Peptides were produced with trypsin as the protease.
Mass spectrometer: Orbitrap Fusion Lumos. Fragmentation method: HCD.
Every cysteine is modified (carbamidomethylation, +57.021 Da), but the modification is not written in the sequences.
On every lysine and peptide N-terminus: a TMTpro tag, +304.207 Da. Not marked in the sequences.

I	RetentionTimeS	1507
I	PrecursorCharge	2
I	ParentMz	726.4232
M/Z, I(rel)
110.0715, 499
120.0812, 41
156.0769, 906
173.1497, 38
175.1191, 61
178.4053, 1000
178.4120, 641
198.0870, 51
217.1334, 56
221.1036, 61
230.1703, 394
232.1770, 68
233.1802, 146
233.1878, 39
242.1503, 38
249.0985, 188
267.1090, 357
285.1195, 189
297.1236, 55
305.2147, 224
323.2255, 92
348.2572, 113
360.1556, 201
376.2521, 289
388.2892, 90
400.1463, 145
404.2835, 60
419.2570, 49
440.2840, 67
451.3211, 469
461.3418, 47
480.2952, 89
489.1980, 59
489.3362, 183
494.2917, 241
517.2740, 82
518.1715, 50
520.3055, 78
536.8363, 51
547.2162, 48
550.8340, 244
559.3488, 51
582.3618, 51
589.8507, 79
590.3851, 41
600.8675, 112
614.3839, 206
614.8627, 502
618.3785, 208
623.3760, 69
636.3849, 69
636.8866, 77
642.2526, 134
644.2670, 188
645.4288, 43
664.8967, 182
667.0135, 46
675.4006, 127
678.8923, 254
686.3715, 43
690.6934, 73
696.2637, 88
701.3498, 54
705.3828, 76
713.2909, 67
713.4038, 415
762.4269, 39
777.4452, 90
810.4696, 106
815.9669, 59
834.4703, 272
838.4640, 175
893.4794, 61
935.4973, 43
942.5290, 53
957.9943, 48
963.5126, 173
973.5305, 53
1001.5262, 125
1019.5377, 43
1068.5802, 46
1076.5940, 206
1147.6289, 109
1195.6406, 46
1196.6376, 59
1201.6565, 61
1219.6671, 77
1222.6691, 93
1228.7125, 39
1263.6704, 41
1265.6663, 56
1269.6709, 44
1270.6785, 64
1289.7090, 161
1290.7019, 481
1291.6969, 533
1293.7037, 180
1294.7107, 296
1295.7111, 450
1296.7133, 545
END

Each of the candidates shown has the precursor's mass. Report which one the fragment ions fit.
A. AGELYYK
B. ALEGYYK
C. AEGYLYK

Answer: B
b and y ions matched in the spectrum: 8 for A, 12 for B and 6 for C.

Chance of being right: 99%
Identified fragments:
451.3211 → y1
614.3839 → y2
777.4452 → y3
834.4703 → y4
963.5126 → y5
1076.5940 → y6
376.2521 → b1
489.3362 → b2
618.3785 → b3
675.4006 → b4
838.4640 → b5
1001.5262 → b6
348.2572 → a1
461.3418 → a2
590.3851 → a3
810.4696 → a5
973.5305 → a6
305.2147 → intact tag